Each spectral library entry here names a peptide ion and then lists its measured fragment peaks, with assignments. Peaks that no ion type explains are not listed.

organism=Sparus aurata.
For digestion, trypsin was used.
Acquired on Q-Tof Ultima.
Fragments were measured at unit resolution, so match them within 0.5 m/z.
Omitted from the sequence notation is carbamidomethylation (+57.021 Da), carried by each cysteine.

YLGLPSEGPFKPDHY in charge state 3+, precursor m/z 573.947
136.1 : 134 (imm(Y))
249.2 : 1000 (a2)
277.2 : 383 (b2)
301.1 : 132 (y2-H2O)
302.2 : 298 (y7^3+ or y2-NH3)
319.2 : 556 (y2)
334.2 : 344 (b3)
372.2 : 135 (b7-H2O^2+ or b7-NH3^2+)
434.2 : 113 (y3)
531.2 : 650 (y4)
659.4 : 184 (y5)
722.4 : 118 (y13^2+)
903.5 : 160 (y7)
960.5 : 257 (y8)
1176.6 : 147 (y10)
Posterior probability: 99%